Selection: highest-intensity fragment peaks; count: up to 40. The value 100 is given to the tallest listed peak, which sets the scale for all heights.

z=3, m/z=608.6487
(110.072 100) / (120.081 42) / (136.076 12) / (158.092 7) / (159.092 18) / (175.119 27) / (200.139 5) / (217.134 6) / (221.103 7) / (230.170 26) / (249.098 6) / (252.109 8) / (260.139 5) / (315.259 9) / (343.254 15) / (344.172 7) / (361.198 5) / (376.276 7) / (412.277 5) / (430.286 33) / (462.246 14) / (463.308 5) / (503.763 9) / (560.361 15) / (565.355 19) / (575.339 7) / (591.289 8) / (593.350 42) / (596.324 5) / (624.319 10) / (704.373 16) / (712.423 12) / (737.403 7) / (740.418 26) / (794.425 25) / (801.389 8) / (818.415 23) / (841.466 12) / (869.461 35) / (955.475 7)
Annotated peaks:
110.072	immonium H
120.081	immonium F
136.076	immonium Y
158.092	y1-NH3
159.092	immonium W
175.119	y1
230.170	intact tag
252.109	int HN
315.259	a1
343.254	b1
344.172	y2-NH3
361.198	y2
412.277	b2-H2O
430.286	b2
462.246	y3
503.763	b6²⁺
565.355	a3
575.339	b3-H2O
591.289	y4
593.350	b3
704.373	y5
712.423	a4
740.418	b4
801.389	y6-NH3
818.415	y6
841.466	a5
869.461	b5
955.475	y7
Interpretation: [+229.1629]-LSYFEHNLETWR
Confidence: very strong
Modified residues: a TMT 6/10/11-plex tag on the N-terminus | Formula: C82[13C]4H123N20[15N]O23 | Precursor mass error: +2.1 ppm | Backbone bonds with an ion: 11 of 11 | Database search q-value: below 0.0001 | Source protein: Guanine nucleotide-binding protein-like 1 (GNL1, P36915) | Organism: Homo sapiens | Observed mass: 1822.924 Da

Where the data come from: Sample source (organism): Homo sapiens. Methanol/chloroform precipitation, urea lysis, LysC/trypsin digestion, C18 SepPak desalting, TMT labelling, pooling, high-pH reversed-phase fractionation (8 fractions); Q Exactive HF. Proteolysis was carried out with trypsin. Fragmentation by HCD; spectra measured on Q Exactive HF.